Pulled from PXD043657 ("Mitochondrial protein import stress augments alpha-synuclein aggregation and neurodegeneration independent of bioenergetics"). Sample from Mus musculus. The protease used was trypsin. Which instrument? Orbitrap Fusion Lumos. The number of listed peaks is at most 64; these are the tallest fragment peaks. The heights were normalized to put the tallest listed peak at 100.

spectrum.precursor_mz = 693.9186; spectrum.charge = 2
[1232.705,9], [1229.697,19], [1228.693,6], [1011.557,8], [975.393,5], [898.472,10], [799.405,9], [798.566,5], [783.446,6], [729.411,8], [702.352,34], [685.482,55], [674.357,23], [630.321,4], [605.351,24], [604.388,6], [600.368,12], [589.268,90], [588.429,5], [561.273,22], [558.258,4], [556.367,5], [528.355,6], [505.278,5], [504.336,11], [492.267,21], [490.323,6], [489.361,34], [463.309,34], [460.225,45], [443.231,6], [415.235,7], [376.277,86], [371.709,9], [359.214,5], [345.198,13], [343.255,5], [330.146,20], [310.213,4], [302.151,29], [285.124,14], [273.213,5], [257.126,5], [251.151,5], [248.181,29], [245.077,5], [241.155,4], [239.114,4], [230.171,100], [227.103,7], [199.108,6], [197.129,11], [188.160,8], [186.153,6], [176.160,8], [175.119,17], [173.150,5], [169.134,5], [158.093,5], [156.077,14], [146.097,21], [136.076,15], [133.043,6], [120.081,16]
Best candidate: (tmt)-DDEIPVLK(tmt), probability 99%
Modified residues: a TMT 6/10/11-plex tag on the N-terminus and a TMT 6/10/11-plex tag on K8
Molecular formula: C57[13C]8H109N11[15N]2O19
Monoisotopic mass: 1385.8172 Da
Error: +3.9 ppm
Matched intensity: 54%
Bonds covered: 7 of 7
Protein's organism: Mus musculus
Order not shown by the fragments: none
Ions assigned: int. PV-CO = 169.134, int. PV = 197.129, cleaved tag = 230.171, int. DE = 245.077, int. IPV = 310.213, b1 = 345.198, y1 = 376.277, b2 = 460.225, y2 = 489.361, a3 = 561.273, y3 = 588.429, b3 = 589.268, a4 = 674.357, y4 = 685.482, b4 = 702.352, y5 = 798.566, b5 = 799.405, b6 = 898.472, b7 = 1011.557